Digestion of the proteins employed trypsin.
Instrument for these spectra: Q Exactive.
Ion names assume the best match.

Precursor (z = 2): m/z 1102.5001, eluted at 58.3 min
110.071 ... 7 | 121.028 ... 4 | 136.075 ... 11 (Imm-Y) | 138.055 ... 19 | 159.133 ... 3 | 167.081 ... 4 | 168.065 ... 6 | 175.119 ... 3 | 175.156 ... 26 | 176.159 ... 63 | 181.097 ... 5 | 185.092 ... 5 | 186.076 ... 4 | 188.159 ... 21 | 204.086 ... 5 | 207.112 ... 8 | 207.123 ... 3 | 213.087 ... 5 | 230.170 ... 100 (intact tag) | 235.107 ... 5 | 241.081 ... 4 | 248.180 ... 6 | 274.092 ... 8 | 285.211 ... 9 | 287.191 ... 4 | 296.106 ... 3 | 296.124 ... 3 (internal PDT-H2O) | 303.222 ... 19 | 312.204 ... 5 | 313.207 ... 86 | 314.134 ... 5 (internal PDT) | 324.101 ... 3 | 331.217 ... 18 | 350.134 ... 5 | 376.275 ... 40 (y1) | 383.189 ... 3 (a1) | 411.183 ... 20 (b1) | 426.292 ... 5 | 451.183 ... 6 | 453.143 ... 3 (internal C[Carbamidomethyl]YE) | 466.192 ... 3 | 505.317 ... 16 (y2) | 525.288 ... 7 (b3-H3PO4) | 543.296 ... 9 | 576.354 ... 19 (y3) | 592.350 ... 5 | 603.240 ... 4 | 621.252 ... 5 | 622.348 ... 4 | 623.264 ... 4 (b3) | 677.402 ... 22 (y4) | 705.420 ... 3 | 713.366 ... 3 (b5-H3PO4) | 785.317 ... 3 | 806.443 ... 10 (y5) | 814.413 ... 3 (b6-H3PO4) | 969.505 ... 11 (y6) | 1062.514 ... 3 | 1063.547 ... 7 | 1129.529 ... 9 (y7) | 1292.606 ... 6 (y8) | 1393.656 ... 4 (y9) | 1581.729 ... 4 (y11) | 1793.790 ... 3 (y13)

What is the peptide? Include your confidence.
  [TMT6plex]-T[Phospho]PDTSTYC[Carbamidomethyl]YETAEK[TMT6plex] - firm, 99%

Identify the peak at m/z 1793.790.
Ion y13 is the peak at m/z 1793.790: the last 13 residues (PDTSTYCYETAEK), charge 1+.

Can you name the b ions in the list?
b1 and b3.

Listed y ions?
y1, y2, y3, y4, y5, y6, y7, y8, y9, y11 and y13.